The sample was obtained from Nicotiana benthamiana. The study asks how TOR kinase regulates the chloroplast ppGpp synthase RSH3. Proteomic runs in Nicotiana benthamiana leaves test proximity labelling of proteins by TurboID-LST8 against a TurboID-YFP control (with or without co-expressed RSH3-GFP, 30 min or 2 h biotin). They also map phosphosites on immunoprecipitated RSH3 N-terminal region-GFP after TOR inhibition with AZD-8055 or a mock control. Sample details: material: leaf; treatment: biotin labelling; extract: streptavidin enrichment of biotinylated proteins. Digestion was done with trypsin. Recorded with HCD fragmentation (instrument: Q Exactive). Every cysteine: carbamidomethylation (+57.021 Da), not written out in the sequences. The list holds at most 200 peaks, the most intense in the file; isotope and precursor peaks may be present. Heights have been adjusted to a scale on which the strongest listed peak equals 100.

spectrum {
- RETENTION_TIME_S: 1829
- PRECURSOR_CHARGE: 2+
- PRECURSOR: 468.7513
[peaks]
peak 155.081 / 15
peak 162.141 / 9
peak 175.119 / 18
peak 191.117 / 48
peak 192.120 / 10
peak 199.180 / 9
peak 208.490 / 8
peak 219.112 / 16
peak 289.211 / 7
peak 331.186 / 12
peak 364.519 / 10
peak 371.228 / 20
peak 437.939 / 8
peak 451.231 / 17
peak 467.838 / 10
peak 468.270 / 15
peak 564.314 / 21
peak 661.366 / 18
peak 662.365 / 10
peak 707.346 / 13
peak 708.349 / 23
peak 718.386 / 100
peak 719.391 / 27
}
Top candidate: AFGPLFER (99%)
Mods: none
Share of listed intensity explained: 70%
Bond coverage: 5 of 7
Neutral mass: 935.488 Da
Identified fragments: 718.39 y6, 191.12 a2, 719.39 y6 M+1, 564.31 y4, 175.12 y1, 661.37 y5, 451.23 y3, 219.11 b2, 155.08 GP internal, 331.19 y5²⁺, 662.37 y5 M+1, 192.12 a2 M+1